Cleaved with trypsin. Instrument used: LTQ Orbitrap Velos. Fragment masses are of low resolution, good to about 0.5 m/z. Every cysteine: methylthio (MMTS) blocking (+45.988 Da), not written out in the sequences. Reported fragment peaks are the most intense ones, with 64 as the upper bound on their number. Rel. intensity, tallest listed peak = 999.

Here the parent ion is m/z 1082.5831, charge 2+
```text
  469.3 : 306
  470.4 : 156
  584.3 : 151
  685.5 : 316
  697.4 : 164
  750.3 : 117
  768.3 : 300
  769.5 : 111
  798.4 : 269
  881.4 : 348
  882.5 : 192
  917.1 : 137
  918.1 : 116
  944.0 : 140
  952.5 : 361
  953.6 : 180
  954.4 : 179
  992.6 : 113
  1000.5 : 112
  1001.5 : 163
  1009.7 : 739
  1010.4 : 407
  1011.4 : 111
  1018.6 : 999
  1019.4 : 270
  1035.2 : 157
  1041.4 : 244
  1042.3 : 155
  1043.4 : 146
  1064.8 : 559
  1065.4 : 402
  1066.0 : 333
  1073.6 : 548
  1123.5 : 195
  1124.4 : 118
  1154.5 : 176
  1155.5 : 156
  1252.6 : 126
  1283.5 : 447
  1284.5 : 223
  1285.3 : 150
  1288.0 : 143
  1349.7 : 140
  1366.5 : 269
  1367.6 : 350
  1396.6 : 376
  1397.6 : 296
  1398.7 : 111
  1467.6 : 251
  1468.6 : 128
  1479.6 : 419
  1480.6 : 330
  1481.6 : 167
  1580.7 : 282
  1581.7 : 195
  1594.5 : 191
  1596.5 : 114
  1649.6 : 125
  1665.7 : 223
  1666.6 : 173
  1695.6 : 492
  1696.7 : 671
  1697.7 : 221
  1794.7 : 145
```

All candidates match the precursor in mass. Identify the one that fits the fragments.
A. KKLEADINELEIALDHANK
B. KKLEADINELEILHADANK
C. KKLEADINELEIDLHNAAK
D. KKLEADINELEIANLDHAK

KKLEADINELEIALDHANK, option A. Ion matches (b and y): 27 for A, 21 for B, 19 for C and 23 for D.

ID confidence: 99%
Fragment annotation: y(4) 469.3, y(5) 584.3, b(6) 685.5, y(6) 697.4, y(7) 768.3, y(7) 13C 769.5, b(7) 798.4, y(8) 881.4, y(8) 13C 882.5, b(16)(2+) 917.1, b(17)(2+) 952.5, b(18)(2+) or y(18)-18(2+) 1009.7, y(18)(2+) 1018.6, b(9) 1041.4, b(9) 13C 1042.3, p-18(2+) 1073.6, y(10) 1123.5, y(10) 13C 1124.4, b(10) 1154.5, b(10) 13C 1155.5, y(11) 1252.6, b(11) 1283.5, b(11) 13C 1284.5, y(12) 1366.5, b(12) 1396.6, b(12) 13C 1397.6, b(13) 1467.6, b(13) 13C 1468.6, y(13) 1479.6, y(13) 13C 1480.6, b(14) 1580.7, b(14) 13C 1581.7, y(14) 1594.5, y(15) 1665.7, y(15) 13C 1666.6, b(15) 1695.6, y(16) 1794.7